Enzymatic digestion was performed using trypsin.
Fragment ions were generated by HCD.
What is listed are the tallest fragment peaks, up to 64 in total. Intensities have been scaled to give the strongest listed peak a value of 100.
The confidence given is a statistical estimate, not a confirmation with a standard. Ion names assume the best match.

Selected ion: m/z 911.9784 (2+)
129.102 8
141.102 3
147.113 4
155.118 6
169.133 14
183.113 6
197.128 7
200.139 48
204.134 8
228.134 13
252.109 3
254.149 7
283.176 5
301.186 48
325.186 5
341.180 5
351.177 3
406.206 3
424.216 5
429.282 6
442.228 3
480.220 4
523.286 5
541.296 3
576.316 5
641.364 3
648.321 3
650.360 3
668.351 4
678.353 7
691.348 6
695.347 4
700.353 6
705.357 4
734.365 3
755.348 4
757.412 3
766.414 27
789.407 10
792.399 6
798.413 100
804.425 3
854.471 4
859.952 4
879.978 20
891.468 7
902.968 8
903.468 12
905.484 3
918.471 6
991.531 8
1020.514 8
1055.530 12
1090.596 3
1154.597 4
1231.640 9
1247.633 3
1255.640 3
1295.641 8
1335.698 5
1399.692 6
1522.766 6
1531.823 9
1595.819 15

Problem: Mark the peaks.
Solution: 147.113 y1+; 204.134 y2+; 301.186 y3+; 429.282 y4+; 576.316 y5+; 705.357 y6+; 804.425 y7+; 918.471 y8+; 1055.530 y9+; 1154.597 y10+; 1255.640 y11+; 1399.692 y13+; 700.353 y13++; 1595.819 y15+; 798.413 y15++; 228.134 b2+; 325.186 b3+; 905.484 b9+; 1247.633 b12+; 1522.766 b14+; 129.102 y1-H2O+; 283.176 y3-H2O+; 641.364 y6-CH4SO+; 854.471 y8-CH4SO+; 991.531 y9-CH4SO+; 1090.596 y10-CH4SO+; 1335.698 y13-CH4SO+; 668.351 y13-CH4SO++; 691.348 y13-H2O++; 1531.823 y15-CH4SO+; 766.414 y15-CH4SO++; 789.407 y15-H2O++; 200.139 a2+; 879.978 prec-CH4SO++; 902.968 prec-H2O++; 903.468 prec-NH3++; 169.133 int(PV-CO); 197.128 int(PV); 252.109 int(HN); 254.149 int(PVG); 341.180 int(PVGS); 351.177 int(VHN); 442.228 int(PVGST); 480.220 int(HNVE); 541.296 int(PVGSTV)

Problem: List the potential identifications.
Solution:
1. NIPVGSTVHNVEM(+15.99)KPGK, probability 99%